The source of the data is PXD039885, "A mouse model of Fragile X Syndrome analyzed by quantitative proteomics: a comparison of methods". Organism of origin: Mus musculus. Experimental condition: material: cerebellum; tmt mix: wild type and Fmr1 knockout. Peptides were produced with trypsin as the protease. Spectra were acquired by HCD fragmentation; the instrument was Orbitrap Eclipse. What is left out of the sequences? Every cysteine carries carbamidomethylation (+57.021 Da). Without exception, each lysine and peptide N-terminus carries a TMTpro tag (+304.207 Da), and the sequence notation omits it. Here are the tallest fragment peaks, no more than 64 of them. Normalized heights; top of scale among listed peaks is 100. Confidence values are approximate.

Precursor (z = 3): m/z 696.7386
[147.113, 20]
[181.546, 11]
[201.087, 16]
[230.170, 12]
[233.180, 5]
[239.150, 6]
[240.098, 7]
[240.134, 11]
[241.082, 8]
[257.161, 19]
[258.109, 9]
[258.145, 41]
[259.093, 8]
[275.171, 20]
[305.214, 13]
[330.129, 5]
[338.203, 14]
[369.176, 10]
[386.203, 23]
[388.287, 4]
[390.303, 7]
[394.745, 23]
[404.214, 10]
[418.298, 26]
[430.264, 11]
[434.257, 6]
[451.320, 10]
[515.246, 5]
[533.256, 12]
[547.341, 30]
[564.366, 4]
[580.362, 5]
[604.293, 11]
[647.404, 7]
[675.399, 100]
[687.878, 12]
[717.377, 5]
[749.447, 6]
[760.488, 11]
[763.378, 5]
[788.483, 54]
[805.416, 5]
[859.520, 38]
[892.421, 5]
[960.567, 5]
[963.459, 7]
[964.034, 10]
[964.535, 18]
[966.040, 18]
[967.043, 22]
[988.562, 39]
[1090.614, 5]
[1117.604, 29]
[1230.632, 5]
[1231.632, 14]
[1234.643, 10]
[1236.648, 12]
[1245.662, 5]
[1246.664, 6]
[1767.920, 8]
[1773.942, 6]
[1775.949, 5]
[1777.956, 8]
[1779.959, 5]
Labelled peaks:
- 451.32: y1+ +K
- 580.36: y2+ +E
- 434.26: b1+ +E
- 763.38: b4+ +EAE
- 892.42: b5+ +E
- 963.46: b6+ +A
- 305.21: intact tag
Putative peptide: EEAEEALKEK [90%]
Modifications: only the fixed ones | Theoretical neutral mass: 2087.1932 Da | Mass error: +0.4 ppm | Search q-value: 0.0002 | Protein's organism: Mus musculus | Residues the ladder does not order: E2-E4, L7-K8